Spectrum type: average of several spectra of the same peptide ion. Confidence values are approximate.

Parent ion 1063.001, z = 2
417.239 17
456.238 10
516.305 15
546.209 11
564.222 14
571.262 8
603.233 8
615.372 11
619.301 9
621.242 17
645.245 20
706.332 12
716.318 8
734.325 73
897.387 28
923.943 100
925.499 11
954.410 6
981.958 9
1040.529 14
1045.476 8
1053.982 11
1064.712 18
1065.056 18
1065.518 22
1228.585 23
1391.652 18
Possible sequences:
- YDPSTGIYGMDFYVVLER: 99%
PTMs: none; Monoisotopic mass: 2123.9874 Da; Backbone bonds with an ion: 11 of 17
Fragment annotation:
- 923.943: y16^2+
- 734.325: b7
- 897.387: b8
- 1228.585: y10
- 1391.652: y11
- 417.239: y3
- 621.242: b6
- 516.305: y4
- 1040.529: y8
- 564.222: b5
- 706.332: a7
- 615.372: y5
- 925.499: y7
- 1053.982: parent-H2O^2+
- 546.209: b5-H2O
- 456.238: internal PSTGI
- 619.301: internal PSTGIY
- 716.318: b7-H2O
- 603.233: b6-H2O
- 954.410: b9

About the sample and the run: The specimen is from Zea mays. Fragmentation technique: CID.